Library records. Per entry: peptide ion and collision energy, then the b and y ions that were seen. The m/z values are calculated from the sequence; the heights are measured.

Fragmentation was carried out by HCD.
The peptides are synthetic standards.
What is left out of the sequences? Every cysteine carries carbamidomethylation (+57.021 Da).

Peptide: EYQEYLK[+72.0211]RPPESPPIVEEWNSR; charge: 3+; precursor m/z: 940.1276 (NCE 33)
- 175.119 Th, 34.08 = y1
- 262.151 Th, 3.49 = y2
- 293.113 Th, 10.44 = b2
- 376.194 Th, 4.41 = y3
- 421.172 Th, 23.83 = b3
- 460.217 Th, 2.04 = y7^2
- 550.214 Th, 11.65 = b4
- 562.273 Th, 20.42 = y4
- 565.285 Th, 12.65 = y9^2
- 613.812 Th, 75.54 = y10^2
- 691.316 Th, 16.87 = y5
- 713.278 Th, 7.17 = b5
- 770.376 Th, 2.71 = y13^2
- 818.902 Th, 54.64 = y14^2
- 820.358 Th, 28.66 = y6
- 896.952 Th, 95.02 = y15^2
- 919.427 Th, 46.83 = y7
- 997.010 Th, 73.83 = y16^2
- 1032.511 Th, 17.43 = y8
- 1053.553 Th, 76.81 = y17^2
- 1129.564 Th, 65.14 = y9
- 1135.084 Th, 100.00 = y18^2
- 1182.579 Th, 29.81 = b8
- 1199.605 Th, 60.99 = y19^2
- 1226.616 Th, 49.00 = y10
- 1263.635 Th, 28.32 = y20^2
- 1313.648 Th, 23.17 = y11
- 1322.632 Th, 3.00 = b21^2
- 1442.691 Th, 6.13 = y12
- 1505.727 Th, 7.15 = b11
- 1539.744 Th, 9.94 = y13
- 1592.759 Th, 16.86 = b12
- 1636.797 Th, 21.23 = y14

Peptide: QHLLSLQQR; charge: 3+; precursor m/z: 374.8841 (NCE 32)
- 175.119 Th, 31.86 = y1
- 216.122 Th, 6.00 = y3^2
- 266.125 Th, 21.94 = b2
- 272.664 Th, 4.48 = y4^2
- 290.166 Th, 5.82 = b5^2
- 303.178 Th, 50.78 = y2
- 316.180 Th, 2.82 = y5^2
- 379.209 Th, 22.39 = b3
- 431.236 Th, 100.00 = y3
- 492.293 Th, 6.93 = b4
- 579.325 Th, 25.34 = b5
- 631.352 Th, 14.83 = y5
- 692.409 Th, 3.96 = b6
- 744.436 Th, 1.63 = y6
- 820.468 Th, 0.27 = b7
- 857.520 Th, 0.56 = y7

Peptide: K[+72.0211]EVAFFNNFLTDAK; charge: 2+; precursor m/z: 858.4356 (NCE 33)
- 147.113 Th, 17.97 = y1
- 218.150 Th, 20.74 = y2
- 330.166 Th, 100.00 = b2
- 333.177 Th, 8.81 = y3
- 429.234 Th, 68.21 = b3
- 434.225 Th, 33.01 = y4
- 500.271 Th, 15.15 = b4
- 547.309 Th, 20.92 = y5
- 647.340 Th, 5.85 = b5
- 694.377 Th, 12.45 = y6
- 808.420 Th, 14.42 = y7
- 922.463 Th, 24.08 = y8
- 1022.494 Th, 2.91 = b8
- 1069.531 Th, 42.85 = y9
- 1216.600 Th, 44.92 = y10
- 1287.637 Th, 57.28 = y11
- 1386.705 Th, 34.35 = y12
- 1515.748 Th, 7.92 = y13

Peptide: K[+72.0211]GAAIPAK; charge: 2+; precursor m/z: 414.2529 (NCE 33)
- 147.113 Th, 100.00 = y1
- 218.150 Th, 16.30 = y2
- 258.145 Th, 8.71 = b2
- 314.195 Th, 9.17 = y7^2
- 315.203 Th, 53.66 = y3
- 329.182 Th, 29.52 = b3
- 400.219 Th, 25.49 = b4
- 513.303 Th, 21.75 = b5
- 570.361 Th, 4.31 = y6
- 610.356 Th, 10.50 = b6
- 627.382 Th, 17.48 = y7

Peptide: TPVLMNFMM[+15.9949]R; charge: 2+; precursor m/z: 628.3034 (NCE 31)
- 175.119 Th, 100.00 = y1
- 199.108 Th, 19.43 = b2
- 298.176 Th, 20.54 = b3
- 322.154 Th, 2.02 = y2
- 411.260 Th, 8.67 = b4
- 453.195 Th, 1.92 = y3
- 479.719 Th, 1.40 = y7^2
- 542.301 Th, 1.45 = b5
- 577.780 Th, 5.42 = y9^2
- 600.263 Th, 2.84 = y4
- 656.344 Th, 1.33 = b6
- 714.306 Th, 11.43 = y5
- 803.412 Th, 6.51 = b7
- 845.347 Th, 12.32 = y6
- 958.431 Th, 13.05 = y7
- 1057.499 Th, 6.69 = y8
- 1154.552 Th, 0.91 = y9

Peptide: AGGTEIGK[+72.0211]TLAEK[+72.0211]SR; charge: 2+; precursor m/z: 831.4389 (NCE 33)
- 129.066 Th, 5.08 = b2
- 175.119 Th, 68.95 = y1
- 287.135 Th, 8.18 = b4
- 416.178 Th, 28.10 = b5
- 591.310 Th, 9.48 = y4
- 662.347 Th, 25.88 = y5
- 775.431 Th, 12.54 = y6
- 876.479 Th, 35.30 = y7
- 1076.595 Th, 20.10 = y8
- 1133.616 Th, 100.00 = y9
- 1246.700 Th, 26.44 = y10

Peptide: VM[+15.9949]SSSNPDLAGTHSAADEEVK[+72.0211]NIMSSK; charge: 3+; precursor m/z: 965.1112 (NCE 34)
- 147.113 Th, 100.00 = y1
- 234.145 Th, 57.12 = y2
- 247.111 Th, 62.46 = b2
- 321.177 Th, 66.13 = y3
- 452.217 Th, 97.25 = y4
- 879.460 Th, 50.00 = y7
- 1136.542 Th, 62.57 = y21^2
- 1324.111 Th, 48.49 = y25^2
- 1422.678 Th, 40.37 = y12

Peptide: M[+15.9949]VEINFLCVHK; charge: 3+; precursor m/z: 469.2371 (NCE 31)
- 142.589 Th, 0.70 = y2^2
- 147.113 Th, 100.00 = y1
- 192.124 Th, 0.38 = y3^2
- 247.111 Th, 14.12 = b2
- 284.172 Th, 52.54 = y2
- 376.154 Th, 14.56 = b3
- 383.240 Th, 6.90 = y3
- 459.237 Th, 0.91 = y7^2
- 489.238 Th, 6.65 = b4
- 603.281 Th, 8.47 = b5
- 629.834 Th, 3.15 = y10^2
- 750.349 Th, 8.72 = b6
- 863.433 Th, 0.39 = b7